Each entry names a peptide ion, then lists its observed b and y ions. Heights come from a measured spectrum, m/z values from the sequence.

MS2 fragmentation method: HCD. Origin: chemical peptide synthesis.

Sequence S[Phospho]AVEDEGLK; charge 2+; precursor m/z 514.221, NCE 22
147.113:9.0(y1)  239.043:5.0(b2)  260.197:2.0(y2)
317.218:5.0(y3)  338.111:27.0(b3)  395.203:36.0(y7++)
446.261:8.0(y4)  561.288:19.0(y5)  690.330:100.0(y6)
789.399:35.0(y7)  860.436:10.0(y8)

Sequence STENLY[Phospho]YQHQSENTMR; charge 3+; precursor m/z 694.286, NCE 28
175.119:7.0(y1)  189.087:18.0(b2)  318.130:2.0(b3)
432.173:6.0(b4)  501.725:17.0(y8++)  521.250:9.0(y4)
545.257:3.0(b5)  565.754:3.0(y9++)  647.286:29.0(y10++)
650.293:7.0(y5)  737.325:25.0(y6)  768.800:100.0(y11++)
825.343:51.0(y12++)  865.383:18.0(y7)  882.364:77.0(y13++)
888.349:2.0(b14++)  946.885:36.0(y14++)  1002.442:22.0(y8)
1130.501:7.0(y9)  1293.564:7.0(y10)

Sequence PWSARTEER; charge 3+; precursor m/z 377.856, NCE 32
175.119:23.0(y1)  284.139:3.0(b2)  304.162:27.0(y2)
345.680:1.0(y5++)  381.199:4.0(y6++)  424.715:53.0(y7++)
433.204:3.0(y3)  517.754:100.0(y8++)  534.252:10.0(y4)

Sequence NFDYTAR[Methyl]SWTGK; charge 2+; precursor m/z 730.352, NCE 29
147.113:8.0(y1)  204.134:57.0(y2)  262.119:42.0(b2)
305.182:37.0(y3)  377.146:29.0(b3)  542.283:60.0(y9++)
599.796:33.0(y10++)  673.330:32.0(y11++)  920.495:57.0(y8)
969.442:10.0(b8)  1083.558:43.0(y9)  1155.522:33.0(b9)
1198.585:100.0(y10)  1256.569:32.0(b10)